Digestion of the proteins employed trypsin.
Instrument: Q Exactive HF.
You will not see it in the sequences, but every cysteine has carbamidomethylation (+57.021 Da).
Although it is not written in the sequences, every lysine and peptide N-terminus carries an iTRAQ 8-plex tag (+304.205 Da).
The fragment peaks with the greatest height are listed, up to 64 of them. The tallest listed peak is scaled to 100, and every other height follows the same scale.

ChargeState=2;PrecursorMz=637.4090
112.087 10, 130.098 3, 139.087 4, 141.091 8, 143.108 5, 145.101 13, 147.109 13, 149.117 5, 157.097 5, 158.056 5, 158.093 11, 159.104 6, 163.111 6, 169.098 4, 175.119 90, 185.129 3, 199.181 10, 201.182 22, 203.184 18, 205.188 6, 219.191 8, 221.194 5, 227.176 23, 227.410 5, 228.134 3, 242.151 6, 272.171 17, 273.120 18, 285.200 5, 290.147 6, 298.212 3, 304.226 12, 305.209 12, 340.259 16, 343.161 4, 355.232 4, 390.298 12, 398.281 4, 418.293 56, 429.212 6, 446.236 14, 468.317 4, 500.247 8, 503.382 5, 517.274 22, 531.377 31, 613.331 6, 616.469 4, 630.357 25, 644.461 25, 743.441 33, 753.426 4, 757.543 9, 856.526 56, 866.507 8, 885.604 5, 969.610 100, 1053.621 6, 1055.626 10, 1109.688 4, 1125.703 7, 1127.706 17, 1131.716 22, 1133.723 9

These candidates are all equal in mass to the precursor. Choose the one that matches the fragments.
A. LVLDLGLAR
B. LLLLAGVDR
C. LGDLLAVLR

Which one? B, LLLLAGVDR. b and y ion matches: 3 for A, 12 for B and 3 for C.

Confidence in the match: confident, 99%
Peak assignments:
ion	m/z
Imm-R-NH3	112.087
internal GV	157.097
y1-NH3	158.093
y1	175.119
internal LA	185.129
internal LL-CO	199.181
internal LL	227.176
internal AGV	228.134
internal LAG	242.151
y2-NH3	273.120
y2	290.147
internal LLA	298.212
internal LLL	340.259
internal AGVD	343.161
internal LLAG	355.232
a1	390.298
b1	418.293
y4-NH3	429.212
y4	446.236
y5-NH3	500.247
a2	503.382
y5	517.274
b2	531.377
y6-NH3	613.331
a3	616.469
y6	630.357
b3	644.461
y7	743.441
b4	757.543
y8	856.526
b6	885.604